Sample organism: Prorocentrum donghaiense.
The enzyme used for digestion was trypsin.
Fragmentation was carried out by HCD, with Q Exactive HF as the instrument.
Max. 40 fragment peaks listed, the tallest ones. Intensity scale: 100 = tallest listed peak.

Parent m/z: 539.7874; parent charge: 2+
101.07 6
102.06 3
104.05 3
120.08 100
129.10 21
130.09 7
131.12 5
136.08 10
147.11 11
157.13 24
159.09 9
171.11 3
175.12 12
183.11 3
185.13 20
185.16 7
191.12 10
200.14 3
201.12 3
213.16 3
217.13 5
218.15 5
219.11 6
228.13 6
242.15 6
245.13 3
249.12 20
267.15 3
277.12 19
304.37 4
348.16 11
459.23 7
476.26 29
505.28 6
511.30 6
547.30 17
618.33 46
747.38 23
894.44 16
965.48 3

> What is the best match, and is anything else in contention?
LAFEAAPFGR - very high

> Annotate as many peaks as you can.
175.12 (y1), 476.26 (y4), 547.30 (y5), 618.33 (y6), 747.38 (y7), 894.44 (y8), 965.48 (y9), 185.13 (b2), 459.23 (y4-17), 157.13 (a2), 191.12 (internal-AF-28), 217.13 (internal-PF-28), 219.11 (internal-AF), 245.13 (internal-PF), 249.12 (internal-FE-28), 277.12 (internal-FE), 348.16 (internal-AFE), 102.06 (E immonium), 120.08 (F immonium)